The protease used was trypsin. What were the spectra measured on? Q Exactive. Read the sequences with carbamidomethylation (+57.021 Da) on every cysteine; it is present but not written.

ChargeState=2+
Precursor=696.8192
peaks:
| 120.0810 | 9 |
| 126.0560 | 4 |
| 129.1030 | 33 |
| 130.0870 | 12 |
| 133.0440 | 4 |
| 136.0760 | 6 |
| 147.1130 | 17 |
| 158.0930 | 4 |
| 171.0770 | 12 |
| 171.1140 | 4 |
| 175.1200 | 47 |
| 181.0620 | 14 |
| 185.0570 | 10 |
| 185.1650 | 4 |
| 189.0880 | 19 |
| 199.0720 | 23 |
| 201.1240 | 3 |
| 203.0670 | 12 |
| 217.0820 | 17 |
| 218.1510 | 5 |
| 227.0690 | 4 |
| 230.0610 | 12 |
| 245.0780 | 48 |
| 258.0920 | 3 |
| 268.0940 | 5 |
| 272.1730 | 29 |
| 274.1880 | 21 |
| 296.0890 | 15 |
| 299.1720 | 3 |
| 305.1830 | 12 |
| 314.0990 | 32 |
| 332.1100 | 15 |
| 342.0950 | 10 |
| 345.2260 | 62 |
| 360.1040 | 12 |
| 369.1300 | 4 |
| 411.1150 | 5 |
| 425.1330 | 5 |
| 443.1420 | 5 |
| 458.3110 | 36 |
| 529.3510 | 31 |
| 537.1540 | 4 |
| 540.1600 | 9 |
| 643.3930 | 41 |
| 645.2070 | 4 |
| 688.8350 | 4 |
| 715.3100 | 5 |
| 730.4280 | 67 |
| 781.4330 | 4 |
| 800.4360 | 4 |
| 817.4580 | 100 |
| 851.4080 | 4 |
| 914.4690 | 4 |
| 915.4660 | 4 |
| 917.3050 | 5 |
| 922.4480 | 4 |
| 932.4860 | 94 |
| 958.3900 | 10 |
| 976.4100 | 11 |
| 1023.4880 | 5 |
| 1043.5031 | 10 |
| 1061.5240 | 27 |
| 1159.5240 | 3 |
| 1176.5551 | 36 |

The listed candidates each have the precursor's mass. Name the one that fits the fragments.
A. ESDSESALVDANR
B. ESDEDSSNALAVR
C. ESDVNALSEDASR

Result: B, ESDEDSSNALAVR. b and y ions matched in the spectrum: 5 for A, 13 for B and 5 for C.

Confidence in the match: 99%
Assigned peaks: 158.09 is y1-NH3; 171.11 is int(AV); 175.12 is y1; 185.06 is int(SD-H2O); 189.09 is a2; 199.07 is b2-H2O; 203.07 is int(SD); 217.08 is b2; 227.07 is int(DE-H2O); 245.08 is int(DE); 274.19 is y2; 299.17 is int(NAL); 314.10 is b3-H2O; 332.11 is b3; 342.10 is int(DED-H2O); 345.23 is y3; 360.10 is int(DED); 443.14 is b4-H2O; 458.31 is y4; 529.35 is y5; 643.39 is y6; 645.21 is b6-H2O; 730.43 is y7; 800.44 is y8-NH3; 817.46 is y8; 914.47 is y9-H2O; 915.47 is y9-NH3; 932.49 is y9; 1061.52 is y10; 1159.52 is y11-NH3; 1176.56 is y11